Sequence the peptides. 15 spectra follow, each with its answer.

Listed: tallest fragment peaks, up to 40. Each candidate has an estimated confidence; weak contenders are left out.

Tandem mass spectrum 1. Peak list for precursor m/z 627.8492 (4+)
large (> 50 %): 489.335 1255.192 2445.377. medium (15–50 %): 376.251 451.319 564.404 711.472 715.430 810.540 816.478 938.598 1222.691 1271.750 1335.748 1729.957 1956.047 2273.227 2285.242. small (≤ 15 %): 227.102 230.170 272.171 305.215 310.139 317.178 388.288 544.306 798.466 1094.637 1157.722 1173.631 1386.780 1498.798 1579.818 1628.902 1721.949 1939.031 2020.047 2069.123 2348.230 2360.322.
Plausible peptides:
  [TMTpro]-ALPETIEDAEK[TMTpro]M[Oxidation]QRPR (0.90)
Mass error: +0.6 ppm
Cleavages seen: 7 of 15
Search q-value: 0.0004
Source protein: Solute carrier family 22 member 2 (Slc22a2, O70577)
Residues the ladder does not order: P3-E4, E7-D8, A9-R14, P15-R16
Matched peaks:
- y(2), 272.171
- y(8), 1335.748
- y(10), 1579.818
- y(14), 2020.047
- b(1), 376.251
- b(2), 489.335
- b(4), 715.430
- b(5), 816.478
- b(8), 1173.631
- y(8)-64, 1271.750
- y(9)-64, 1386.780
- y(11)-64, 1628.902
- y(12)-64, 1729.957
- y(14)-64, 1956.047
- y(15)-64, 2069.123
- b(5)-18, 798.466
- whole tag, 305.215

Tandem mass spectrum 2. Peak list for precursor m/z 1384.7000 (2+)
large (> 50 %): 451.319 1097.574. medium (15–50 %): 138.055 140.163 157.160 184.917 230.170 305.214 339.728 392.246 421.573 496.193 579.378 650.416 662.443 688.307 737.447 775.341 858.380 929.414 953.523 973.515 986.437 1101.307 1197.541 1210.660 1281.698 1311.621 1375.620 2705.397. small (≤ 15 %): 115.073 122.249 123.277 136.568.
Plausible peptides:
  [+304.2071]-SFC[+45.9877]SM[+15.9949]AGPNLIAIGSSESAQK[+304.2071] (0.90)
Source protein: N(G),N(G)-dimethylarginine dimethylaminohydrolase 1 (Ddah1, Q9CWS0)
Matched peaks:
- y(1), 451.319
- y(2), 579.378
- y(3), 650.416
- y(4), 737.447
- y(6), 953.523
- y(8), 1097.574
- y(9), 1210.660
- y(10), 1281.698
- b(1), 392.246
- b(3), 688.307
- b(4), 775.341
- b(5)-64, 858.380
- b(6)-64, 929.414
- b(7)-64, 986.437
- b(9)-64, 1197.541
- whole tag, 305.214

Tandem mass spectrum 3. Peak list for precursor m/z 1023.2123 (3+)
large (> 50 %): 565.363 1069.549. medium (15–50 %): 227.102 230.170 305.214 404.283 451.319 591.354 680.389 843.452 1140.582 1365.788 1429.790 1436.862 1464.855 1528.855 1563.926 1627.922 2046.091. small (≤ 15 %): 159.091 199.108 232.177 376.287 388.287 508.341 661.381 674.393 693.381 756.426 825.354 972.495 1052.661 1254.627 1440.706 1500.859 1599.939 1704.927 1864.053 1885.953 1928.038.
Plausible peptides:
  [TMTpro]-VSK[TMTpro]EEM[Oxidation]TVVWNAPEYDGGK[TMTpro] (0.99)
Mass error: -0.1 ppm
Cleavages seen: 15 of 18
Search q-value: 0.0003
Source protein: Titin (Ttn, A2ASS6)
Residues the ladder does not order: S2-E4, M6-T7
Matched peaks:
- y(1), 451.319
- y(2), 508.341
- y(3), 565.363
- y(4), 680.389
- y(5), 843.452
- y(6), 972.495
- y(7), 1069.549
- y(8), 1140.582
- y(9), 1254.627
- y(10), 1440.706
- b(1), 404.283
- b(4), 1052.661
- b(5)(2+), 591.354
- b(7), 1429.790
- b(8), 1528.855
- b(9), 1627.922
- b(11), 1928.038
- b(7)-64, 1365.788
- b(8)-64, 1464.855
- b(9)-64, 1563.926
- b(11)-64, 1864.053
- a(1), 376.287
- a(8), 1500.859
- int(PE-28), 199.108
- int(PE), 227.102
- Imm-W, 159.091
- whole tag, 305.214

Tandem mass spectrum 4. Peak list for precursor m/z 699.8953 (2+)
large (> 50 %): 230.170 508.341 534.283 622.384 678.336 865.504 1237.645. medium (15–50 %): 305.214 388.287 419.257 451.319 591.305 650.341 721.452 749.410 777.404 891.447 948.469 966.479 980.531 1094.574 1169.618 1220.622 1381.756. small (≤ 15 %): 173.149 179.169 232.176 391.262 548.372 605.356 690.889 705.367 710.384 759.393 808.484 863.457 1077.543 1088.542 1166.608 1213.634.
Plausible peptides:
  [TMTpro]-NDGSVNGK[TMTpro] (0.99)
Mass error: +0.0 ppm
Cleavages seen: 7 of 7
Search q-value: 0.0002
Source protein: Tubulin-folding cofactor B (Tbcb, Q9D1E6)
Residues the ladder does not order: none
Matched peaks:
- y(1), 451.319
- y(2), 508.341
- y(3), 622.384
- y(4), 721.452
- y(5), 808.484
- y(6), 865.504
- y(7), 980.531
- b(1), 419.257
- b(2), 534.283
- b(3), 591.305
- b(4), 678.336
- b(5), 777.404
- b(6), 891.447
- b(7), 948.469
- y(3)-17, 605.356
- b(5)-18, 759.393
- a(1), 391.262
- a(4), 650.341
- a(5), 749.410
- a(6), 863.457
- parent-18(2+), 690.889
- whole tag, 305.214

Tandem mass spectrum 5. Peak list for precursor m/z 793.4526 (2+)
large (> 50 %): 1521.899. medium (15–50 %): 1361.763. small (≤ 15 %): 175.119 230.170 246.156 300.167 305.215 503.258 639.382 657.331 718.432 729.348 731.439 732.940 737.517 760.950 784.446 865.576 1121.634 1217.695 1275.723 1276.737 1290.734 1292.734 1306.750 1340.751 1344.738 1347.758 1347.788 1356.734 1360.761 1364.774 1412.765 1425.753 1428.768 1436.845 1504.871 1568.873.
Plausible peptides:
  [TMTpro]-K[TMTpro]QAM[Oxidation]QEAR (0.90)
Mass error: +0.2 ppm
Cleavages seen: 5 of 7
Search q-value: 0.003
Source protein: Single-pass membrane and coiled-coil domain-containing protein 4 (Smco4, Q9JIS3)
Residues the ladder does not order: A3-M4, Q5-E6
Matched peaks:
- y(1), 175.119
- y(2), 246.156
- y(4), 503.258
- b(1), 737.517
- b(2), 865.576
- b(6), 1340.751
- y(6)-64, 657.331
- b(7)-64, 1347.788
- parent-18(2+), 784.446
- whole tag, 305.215

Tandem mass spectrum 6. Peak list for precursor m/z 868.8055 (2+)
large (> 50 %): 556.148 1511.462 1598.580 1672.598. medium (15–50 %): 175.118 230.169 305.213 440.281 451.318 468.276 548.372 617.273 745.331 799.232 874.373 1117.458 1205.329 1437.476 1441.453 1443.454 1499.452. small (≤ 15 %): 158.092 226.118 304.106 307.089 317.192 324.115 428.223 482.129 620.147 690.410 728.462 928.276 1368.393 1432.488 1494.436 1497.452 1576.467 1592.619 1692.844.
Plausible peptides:
  [+304.2071]-YC[+45.9877]QEQDM[+15.9949]C[+45.9877]C[+45.9877]R (0.90)
Source protein: Tubulointerstitial nephritis antigen-like (Tinagl1, Q99JR5)
Matched peaks:
- y(1), 175.118
- y(2), 324.115
- y(4), 620.147
- b(1), 468.276
- b(2), 617.273
- b(3), 745.331
- b(4), 874.373
- b(6), 1117.458
- y(1)-17, 158.092
- y(2)-17, 307.089
- y(4)-64, 556.148
- y(6)-64, 799.232
- y(7)-64, 928.276
- y(9)-64, 1205.329
- a(1), 440.281
- whole tag, 305.213

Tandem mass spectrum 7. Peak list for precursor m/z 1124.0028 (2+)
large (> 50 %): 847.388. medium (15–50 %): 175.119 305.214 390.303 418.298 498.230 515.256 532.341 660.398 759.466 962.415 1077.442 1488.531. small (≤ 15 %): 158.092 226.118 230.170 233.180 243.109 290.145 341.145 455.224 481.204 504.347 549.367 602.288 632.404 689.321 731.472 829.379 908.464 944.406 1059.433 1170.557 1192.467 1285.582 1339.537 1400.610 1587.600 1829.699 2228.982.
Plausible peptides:
  [+304.2071]-LNQVC[+45.9877]FDDDGTSSPQDR (0.90)
Source protein: Nuclear pore complex protein Nup93 (Nup93, Q8BJ71)
Matched peaks:
- y(1), 175.119
- y(2), 290.145
- y(4), 515.256
- y(5), 602.288
- y(6), 689.321
- y(8), 847.388
- y(9), 962.415
- y(10), 1077.442
- y(11), 1192.467
- y(12), 1339.537
- y(13), 1488.531
- y(14), 1587.600
- y(16), 1829.699
- b(1), 418.298
- b(2), 532.341
- b(3), 660.398
- b(4), 759.466
- b(5), 908.464
- b(7), 1170.557
- b(8), 1285.582
- b(9), 1400.610
- y(1)-17, 158.092
- y(4)-17, 498.230
- y(8)-18, 829.379
- y(9)-18, 944.406
- y(10)-18, 1059.433
- a(1), 390.303
- a(2), 504.347
- a(3), 632.404
- a(4), 731.472
- int(PQ), 226.118
- int(NQ), 243.109
- int(PQD), 341.145
- whole tag, 305.214

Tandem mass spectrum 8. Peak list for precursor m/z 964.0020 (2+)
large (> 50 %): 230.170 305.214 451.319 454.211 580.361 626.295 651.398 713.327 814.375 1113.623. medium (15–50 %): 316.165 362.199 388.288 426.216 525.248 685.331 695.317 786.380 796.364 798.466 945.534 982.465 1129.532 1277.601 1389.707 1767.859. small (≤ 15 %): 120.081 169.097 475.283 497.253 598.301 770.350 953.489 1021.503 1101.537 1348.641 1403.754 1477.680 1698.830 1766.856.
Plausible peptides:
  [+304.2071]-C[+45.9877]ATSTPAFFAEK[+304.2071] (0.90)
Source protein: Annexin A1 (Anxa1, P10107)
Matched peaks:
- y(1), 451.319
- y(2), 580.361
- y(3), 651.398
- y(4), 798.466
- y(5), 945.534
- y(7), 1113.623
- b(1), 454.211
- b(2), 525.248
- b(3), 626.295
- b(4), 713.327
- b(5), 814.375
- b(7), 982.465
- b(8), 1129.532
- b(4)-18, 695.317
- b(5)-18, 796.364
- a(1), 426.216
- a(2), 497.253
- a(3), 598.301
- a(4), 685.331
- a(5), 786.380
- a(8), 1101.537
- int(PA), 169.097
- int(PAF), 316.165
- Imm-F, 120.081
- whole tag, 305.214

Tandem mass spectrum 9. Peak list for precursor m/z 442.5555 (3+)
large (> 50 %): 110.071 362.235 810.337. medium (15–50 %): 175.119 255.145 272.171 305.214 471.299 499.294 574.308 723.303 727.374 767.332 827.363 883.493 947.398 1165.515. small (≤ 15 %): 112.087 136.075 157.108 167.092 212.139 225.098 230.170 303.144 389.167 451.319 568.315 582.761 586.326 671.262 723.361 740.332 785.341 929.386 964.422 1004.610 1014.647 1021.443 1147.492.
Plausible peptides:
  [+304.2071]-GHSC[+45.9877]YRPR (0.90)
Source protein: Small ribosomal subunit protein eS6 (Rps6, P62754)
Matched peaks:
- y(1), 175.119
- y(2), 272.171
- y(5), 740.332
- y(6), 827.363
- y(7), 964.422
- b(1), 362.235
- b(2), 499.294
- b(3), 586.326
- y(1)-18, 157.108
- y(2)-17, 255.145
- y(4)-17, 574.308
- y(5)-17, 723.303
- y(6)-17, 810.337
- y(7)-17, 947.398
- b(3)-18, 568.315
- a(2), 471.299
- int(HS), 225.098
- Imm-H, 110.071
- Imm-R-17, 112.087
- Imm-Y, 136.075
- whole tag, 305.214

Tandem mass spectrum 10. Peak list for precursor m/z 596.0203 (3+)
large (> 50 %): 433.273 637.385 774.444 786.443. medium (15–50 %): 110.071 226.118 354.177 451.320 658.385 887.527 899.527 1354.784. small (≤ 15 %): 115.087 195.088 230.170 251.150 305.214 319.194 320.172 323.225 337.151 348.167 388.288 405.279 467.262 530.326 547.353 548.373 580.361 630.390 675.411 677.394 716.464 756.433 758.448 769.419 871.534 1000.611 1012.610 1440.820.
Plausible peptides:
  [TMTpro]-QPQQIIHGEK[TMTpro] (0.99)
Mass error: -0.2 ppm
Cleavages seen: 9 of 9
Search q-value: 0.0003
Source protein: Integrin alpha-3 (Itga3, Q62470)
Residues the ladder does not order: none
Matched peaks:
- y(1), 451.320
- y(2), 580.361
- y(3), 637.385
- y(3)(2+), 319.194
- y(4), 774.444
- y(5), 887.527
- y(6), 1000.611
- y(9)(2+), 677.394
- b(1), 433.273
- b(2), 530.326
- b(3), 658.385
- b(4), 786.443
- b(5), 899.527
- b(6), 1012.610
- y(4)-18, 756.433
- b(4)-17, 769.419
- a(1), 405.279
- a(3), 630.390
- a(4), 758.448
- a(5), 871.534
- int(HG), 195.088
- int(PQ), 226.118
- int(IH), 251.150
- int(PQQ), 354.177
- int(PQQI), 467.262
- Imm-H, 110.071
- whole tag, 305.214

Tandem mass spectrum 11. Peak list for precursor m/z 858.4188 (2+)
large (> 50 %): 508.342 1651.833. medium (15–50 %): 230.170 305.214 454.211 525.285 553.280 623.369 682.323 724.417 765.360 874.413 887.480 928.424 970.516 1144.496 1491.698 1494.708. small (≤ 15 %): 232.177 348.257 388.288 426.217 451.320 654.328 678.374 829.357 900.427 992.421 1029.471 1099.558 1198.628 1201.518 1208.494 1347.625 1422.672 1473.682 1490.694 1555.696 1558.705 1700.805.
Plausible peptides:
  [+304.2071]-C[+45.9877]VEM[+15.9949]YTDGK[+304.2071] (0.90)
Source protein: Pulmonary surfactant-associated protein A (Sftpa1, P35242)
Matched peaks:
- y(1), 451.320
- y(2), 508.342
- y(3), 623.369
- y(4), 724.417
- y(5), 887.480
- b(1), 454.211
- b(2), 553.280
- b(3), 682.323
- b(4), 829.357
- b(5), 992.421
- b(7), 1208.494
- y(6)-64, 970.516
- y(7)-64, 1099.558
- y(8)-64, 1198.628
- b(4)-64, 765.360
- b(5)-64, 928.424
- b(6)-64, 1029.471
- b(7)-64, 1144.496
- b(8)-64, 1201.518
- a(1), 426.217
- a(2), 525.285
- a(3), 654.328
- whole tag, 305.214

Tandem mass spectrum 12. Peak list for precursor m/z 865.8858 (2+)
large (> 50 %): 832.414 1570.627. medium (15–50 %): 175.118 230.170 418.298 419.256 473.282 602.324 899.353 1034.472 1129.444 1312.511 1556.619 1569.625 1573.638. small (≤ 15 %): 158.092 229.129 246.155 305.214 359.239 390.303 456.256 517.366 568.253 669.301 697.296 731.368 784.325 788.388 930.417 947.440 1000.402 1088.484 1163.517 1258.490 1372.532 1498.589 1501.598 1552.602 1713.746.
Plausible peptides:
  [+304.2071]-NC[+45.9877]ESDTEENIAR (0.90)
Source protein: Death-associated protein kinase 2 (Dapk2, Q8VDF3)
Matched peaks:
- y(1), 175.118
- y(2), 246.155
- y(3), 359.239
- y(4), 473.282
- y(5), 602.324
- y(6), 731.368
- y(7), 832.414
- y(8), 947.440
- y(9), 1034.472
- y(10), 1163.517
- y(11), 1312.511
- b(1), 419.256
- b(2), 568.253
- b(3), 697.296
- b(4), 784.325
- b(5), 899.353
- b(6), 1000.402
- b(7), 1129.444
- b(8), 1258.490
- b(9), 1372.532
- y(1)-17, 158.092
- y(2)-17, 229.129
- y(4)-17, 456.256
- y(8)-17, 930.417
- a(3), 669.301
- whole tag, 305.214

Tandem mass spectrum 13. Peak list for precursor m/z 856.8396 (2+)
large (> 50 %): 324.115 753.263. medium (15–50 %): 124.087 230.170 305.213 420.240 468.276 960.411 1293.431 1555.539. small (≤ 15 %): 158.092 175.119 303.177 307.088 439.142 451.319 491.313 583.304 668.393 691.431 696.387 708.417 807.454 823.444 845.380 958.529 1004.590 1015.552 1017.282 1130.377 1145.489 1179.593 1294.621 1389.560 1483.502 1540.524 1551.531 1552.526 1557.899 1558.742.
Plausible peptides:
  [+304.2071]-DYLC[+45.9877]DGQEDC[+45.9877]R (0.90)
Source protein: Basement membrane-specific heparan sulfate proteoglycan core protein (Hspg2, Q05793)
Matched peaks:
- y(1), 175.119
- y(2), 324.115
- y(3), 439.142
- y(6), 753.263
- y(8), 1017.282
- y(9), 1130.377
- y(10), 1293.431
- b(1), 420.240
- b(2), 583.304
- b(3), 696.387
- b(4), 845.380
- b(5), 960.411
- b(7), 1145.489
- b(9), 1389.560
- y(1)-17, 158.092
- y(2)-17, 307.088
- a(3), 668.393
- whole tag, 305.213

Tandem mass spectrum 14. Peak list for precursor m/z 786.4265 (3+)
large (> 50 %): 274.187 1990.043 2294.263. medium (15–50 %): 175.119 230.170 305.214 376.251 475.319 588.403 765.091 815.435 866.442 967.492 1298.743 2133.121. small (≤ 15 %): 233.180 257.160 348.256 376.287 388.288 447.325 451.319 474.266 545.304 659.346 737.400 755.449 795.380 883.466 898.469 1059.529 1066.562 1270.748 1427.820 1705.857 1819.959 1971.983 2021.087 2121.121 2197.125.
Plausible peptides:
  [+304.2071]-AVLC[+45.9877]EK[+304.2071]PM[+15.9949]GVNAAEVR (0.90)
Source protein: Trans-1,2-dihydrobenzene-1,2-diol dehydrogenase (Dhdh, Q9DBB8)
Matched peaks:
- y(1), 175.119
- y(2), 274.187
- y(4), 474.266
- y(5), 545.304
- y(6), 659.346
- y(8), 815.435
- y(10), 1059.529
- b(1), 376.251
- b(2), 475.319
- b(3), 588.403
- b(4), 737.400
- b(5), 866.442
- b(6), 1298.743
- y(2)-17, 257.160
- y(11)-64, 1427.820
- y(13)-64, 1705.857
- b(11)-17(2+), 898.469
- a(1), 348.256
- a(2), 447.325
- a(6), 1270.748
- parent-64(3+), 765.091
- whole tag, 305.214

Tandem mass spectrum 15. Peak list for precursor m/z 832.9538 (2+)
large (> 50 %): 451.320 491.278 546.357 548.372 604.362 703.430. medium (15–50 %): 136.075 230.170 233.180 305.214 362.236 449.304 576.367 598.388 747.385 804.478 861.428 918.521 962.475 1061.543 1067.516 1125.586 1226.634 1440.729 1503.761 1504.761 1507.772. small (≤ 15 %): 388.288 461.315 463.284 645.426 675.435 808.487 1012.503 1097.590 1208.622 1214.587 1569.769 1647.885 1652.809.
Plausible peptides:
  [+304.2071]-GELVTNC[+45.9877]FK[+304.2071] (0.90)
Source protein: Cullin-1 (Cul1, Q9WTX6)
Matched peaks:
- y(1), 451.320
- y(2), 598.388
- y(3), 747.385
- y(4), 861.428
- y(5), 962.475
- y(6), 1061.543
- b(1), 362.236
- b(2), 491.278
- b(3), 604.362
- b(4), 703.430
- b(5), 804.478
- b(6), 918.521
- b(7), 1067.516
- b(8), 1214.587
- a(2), 463.284
- a(3), 576.367
- a(4), 675.435
- whole tag, 305.214

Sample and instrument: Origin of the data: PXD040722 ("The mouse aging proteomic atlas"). Sample organism: Mus musculus. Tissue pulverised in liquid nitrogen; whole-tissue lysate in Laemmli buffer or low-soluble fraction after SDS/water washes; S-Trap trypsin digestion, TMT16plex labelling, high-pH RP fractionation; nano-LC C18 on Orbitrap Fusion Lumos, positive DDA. Digested with trypsin. Instrument: Orbitrap Fusion Lumos.